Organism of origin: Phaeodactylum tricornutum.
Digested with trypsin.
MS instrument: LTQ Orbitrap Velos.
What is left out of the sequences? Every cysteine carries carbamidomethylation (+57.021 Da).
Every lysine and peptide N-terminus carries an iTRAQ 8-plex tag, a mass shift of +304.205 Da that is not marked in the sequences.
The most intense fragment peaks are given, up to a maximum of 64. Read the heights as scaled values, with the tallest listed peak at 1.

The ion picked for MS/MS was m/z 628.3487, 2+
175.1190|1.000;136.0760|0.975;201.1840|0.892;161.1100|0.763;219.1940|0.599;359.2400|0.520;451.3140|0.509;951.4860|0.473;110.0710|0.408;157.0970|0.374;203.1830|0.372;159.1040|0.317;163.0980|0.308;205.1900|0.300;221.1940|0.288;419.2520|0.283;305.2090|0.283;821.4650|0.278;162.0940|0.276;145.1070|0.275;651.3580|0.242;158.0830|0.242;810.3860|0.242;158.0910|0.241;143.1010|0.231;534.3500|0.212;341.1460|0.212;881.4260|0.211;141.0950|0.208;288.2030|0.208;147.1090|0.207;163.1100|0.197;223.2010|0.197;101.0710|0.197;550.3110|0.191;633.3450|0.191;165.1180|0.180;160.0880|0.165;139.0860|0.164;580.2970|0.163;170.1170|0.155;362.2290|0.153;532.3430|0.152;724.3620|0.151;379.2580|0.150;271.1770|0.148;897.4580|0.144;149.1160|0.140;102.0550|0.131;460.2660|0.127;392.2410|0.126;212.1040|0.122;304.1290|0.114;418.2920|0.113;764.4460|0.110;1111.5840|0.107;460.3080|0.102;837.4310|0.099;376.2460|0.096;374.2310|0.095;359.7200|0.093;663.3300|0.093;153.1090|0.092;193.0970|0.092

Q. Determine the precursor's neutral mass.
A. Taking the proton mass 1.00728 off the m/z and then multiplying by 2 gives 1254.683 Da.

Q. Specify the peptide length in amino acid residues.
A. 8 residues.

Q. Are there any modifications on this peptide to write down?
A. No modifications to list.

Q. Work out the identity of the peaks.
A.
y1 +R 175.1190
y2 +I 288.2030
y3 +A 359.2400
y6 +YSD 724.3620
b1 +N 419.2520
b2 +L 532.3430
b5 +YSD 897.4580
y1-NH3 158.0910
y2-NH3 271.1770
b6-NH3 951.4860
Y immonium 136.0760

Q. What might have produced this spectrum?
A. NLYSDAIR (confidence 0.98)

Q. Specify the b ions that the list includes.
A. b1, b2 and b5.